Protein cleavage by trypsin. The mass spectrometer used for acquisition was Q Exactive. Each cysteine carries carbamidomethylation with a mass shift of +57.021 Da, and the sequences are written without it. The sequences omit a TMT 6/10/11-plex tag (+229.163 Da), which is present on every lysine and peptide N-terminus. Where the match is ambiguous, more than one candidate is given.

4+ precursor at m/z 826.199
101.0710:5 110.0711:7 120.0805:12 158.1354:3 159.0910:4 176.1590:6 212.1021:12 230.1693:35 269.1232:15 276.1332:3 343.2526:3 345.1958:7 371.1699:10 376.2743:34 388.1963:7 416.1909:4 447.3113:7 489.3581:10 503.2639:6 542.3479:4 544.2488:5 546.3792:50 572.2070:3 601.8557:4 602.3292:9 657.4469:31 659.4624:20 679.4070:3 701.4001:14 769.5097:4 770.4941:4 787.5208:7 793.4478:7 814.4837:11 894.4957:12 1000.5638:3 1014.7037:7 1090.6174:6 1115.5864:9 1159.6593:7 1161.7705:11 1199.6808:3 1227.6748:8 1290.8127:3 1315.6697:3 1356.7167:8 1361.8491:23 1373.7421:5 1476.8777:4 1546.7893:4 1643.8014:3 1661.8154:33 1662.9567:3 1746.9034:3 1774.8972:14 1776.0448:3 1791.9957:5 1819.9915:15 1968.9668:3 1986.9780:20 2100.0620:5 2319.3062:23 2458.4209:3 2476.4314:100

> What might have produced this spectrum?
LAQHNTPVHEW[Trp->Kynurenin]DLPDIPNGFQIGIK, probability 0.90

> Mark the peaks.
ion	m/z
Imm-Q	101.0710
Imm-H	110.0711
Imm-F	120.0805
Imm-W	159.0910
int(PN)	212.1021
whole tag	230.1693
int(PNG)	269.1232
int(FQ)	276.1332
b1	343.2526
y1	376.2743
int(PNGF)	416.1909
y2	489.3581
b3	542.3479
int(PNGFQ)	544.2488
y3	546.3792
int(HEW[Trp->Kynurenin]D)	572.2070
y9^2	601.8557
y4	659.4624
b4	679.4070
y5-17	770.4941
y5	787.5208
b5	793.4478
b6	894.4957
b8	1090.6174
a9	1199.6808
b9	1227.6748
b10	1356.7167
b11	1546.7893
b12-18	1643.8014
b12	1661.8154
a13	1746.9034
b13	1774.8972
b15-18	1968.9668
b15	1986.9780
b16	2100.0620

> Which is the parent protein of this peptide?
Tryptophan synthase beta chain-like PALP domain-containing protein (NEMVEDRAFT_v1g113876, A7SD57), residues 33 to 57.

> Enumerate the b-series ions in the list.
b1, b3, b4, b5, b6, b8, b9, b10, b11, b12, b13, b15 and b16.

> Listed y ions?
y1, y2, y3, y4, y5 and y9.

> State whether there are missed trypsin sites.
It has none.